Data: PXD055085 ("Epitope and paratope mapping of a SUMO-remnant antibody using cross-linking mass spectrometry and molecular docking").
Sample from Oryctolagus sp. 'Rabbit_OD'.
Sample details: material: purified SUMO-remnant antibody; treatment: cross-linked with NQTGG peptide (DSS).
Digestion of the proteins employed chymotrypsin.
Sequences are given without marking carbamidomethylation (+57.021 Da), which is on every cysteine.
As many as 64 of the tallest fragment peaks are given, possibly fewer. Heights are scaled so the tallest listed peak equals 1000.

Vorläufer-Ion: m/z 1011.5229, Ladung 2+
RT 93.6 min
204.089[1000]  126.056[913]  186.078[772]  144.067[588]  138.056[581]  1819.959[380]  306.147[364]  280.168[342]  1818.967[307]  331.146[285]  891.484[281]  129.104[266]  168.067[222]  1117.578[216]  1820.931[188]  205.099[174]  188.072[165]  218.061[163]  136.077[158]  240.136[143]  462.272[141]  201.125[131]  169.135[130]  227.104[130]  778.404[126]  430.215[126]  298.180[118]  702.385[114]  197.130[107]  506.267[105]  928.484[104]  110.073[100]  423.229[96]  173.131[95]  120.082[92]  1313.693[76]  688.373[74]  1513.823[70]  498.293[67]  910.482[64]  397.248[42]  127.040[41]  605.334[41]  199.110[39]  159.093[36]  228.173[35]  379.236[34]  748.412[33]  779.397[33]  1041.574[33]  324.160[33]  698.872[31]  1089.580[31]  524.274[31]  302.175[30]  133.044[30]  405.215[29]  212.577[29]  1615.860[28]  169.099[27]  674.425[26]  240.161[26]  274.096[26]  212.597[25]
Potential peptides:
* GCLVKGYLPEPVTVTW + O-linked sugar of composition HexNAc1 (+203.079 Da) (site open) | fairly confident, 90%
Observed mass: 2021.031 Da
Explained peaks: 133.044 = immonium C(cam), 136.077 = immonium Y, 138.056 = oxonium HexNAc fragment, 144.067 = oxonium HexNAc fragment, 159.093 = immonium W, 168.067 = oxonium HexNAc-2H2O, 169.135 = int. PV-CO, 173.131 = int. VT-CO, 186.078 = oxonium HexNAc-H2O, 197.130 = int. PV, 199.110 = int. PE-CO, 201.125 = int. VT, 204.089 = oxonium HexNAc, 205.099 = y1+, 218.061 = b2+, 227.104 = int. PE, 228.173 = int. VK, 280.168 = int. PVT-H2O, 298.180 = int. PVT, 302.175 = int. TVT, 306.147 = y2+, 324.160 = int. PEP, 331.146 = b3+, 397.248 = int. PVTV, 405.215 = y3+, 423.229 = int. PEPV, 430.215 = b4+, 462.272 = int. KGYL, 498.293 = int. PVTVT, 506.267 = y4+, 524.274 = int. PEPVT, 605.334 = y5+, 698.872 = b13-H2O++, 702.385 = y6+, 748.412 = b14-H2O++, 778.404 = b7+, 891.484 = b8+, 910.482 = y8-H2O+, 928.484 = y8+, 1041.574 = y9+, 1089.580 = a10+, 1117.578 = b10+, 1313.693 = b12+, 1513.823 = b14+, 1818.967 = Y0+, 1819.959 = Y0+ M+1